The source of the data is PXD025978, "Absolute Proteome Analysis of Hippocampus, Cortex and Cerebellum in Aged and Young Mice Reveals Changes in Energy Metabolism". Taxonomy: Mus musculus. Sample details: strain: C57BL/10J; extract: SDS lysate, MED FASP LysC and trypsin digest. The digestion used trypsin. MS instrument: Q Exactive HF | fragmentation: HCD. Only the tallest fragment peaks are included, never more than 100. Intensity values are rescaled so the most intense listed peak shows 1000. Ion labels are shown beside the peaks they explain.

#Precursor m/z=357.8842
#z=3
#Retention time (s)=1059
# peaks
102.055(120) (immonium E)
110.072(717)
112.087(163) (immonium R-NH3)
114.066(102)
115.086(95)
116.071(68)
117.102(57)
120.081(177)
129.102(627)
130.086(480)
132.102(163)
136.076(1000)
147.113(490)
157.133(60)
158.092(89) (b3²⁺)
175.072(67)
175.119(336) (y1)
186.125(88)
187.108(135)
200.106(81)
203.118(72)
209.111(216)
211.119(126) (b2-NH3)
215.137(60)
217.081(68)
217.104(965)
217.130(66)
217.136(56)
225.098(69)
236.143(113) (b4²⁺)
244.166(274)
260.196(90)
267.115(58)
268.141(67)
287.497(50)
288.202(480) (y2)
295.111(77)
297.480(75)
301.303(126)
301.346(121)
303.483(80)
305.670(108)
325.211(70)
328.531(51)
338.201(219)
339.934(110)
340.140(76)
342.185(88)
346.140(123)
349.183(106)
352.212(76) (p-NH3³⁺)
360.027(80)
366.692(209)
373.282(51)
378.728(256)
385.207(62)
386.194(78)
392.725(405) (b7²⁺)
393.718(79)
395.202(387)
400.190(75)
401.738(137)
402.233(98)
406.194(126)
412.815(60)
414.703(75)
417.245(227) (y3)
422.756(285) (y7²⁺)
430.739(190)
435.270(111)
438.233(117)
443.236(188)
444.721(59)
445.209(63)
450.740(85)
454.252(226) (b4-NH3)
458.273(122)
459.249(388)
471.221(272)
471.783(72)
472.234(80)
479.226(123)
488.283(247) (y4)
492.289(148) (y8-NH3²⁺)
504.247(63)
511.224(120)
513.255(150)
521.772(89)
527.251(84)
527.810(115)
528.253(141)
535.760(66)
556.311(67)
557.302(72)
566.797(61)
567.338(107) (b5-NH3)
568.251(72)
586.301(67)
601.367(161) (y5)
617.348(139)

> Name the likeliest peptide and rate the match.
ARSRLAELR
Reliability: very strong

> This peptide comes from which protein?
Dihydropyrimidinase-related protein 2 (Dpysl2, O08553), residues 484 to 492.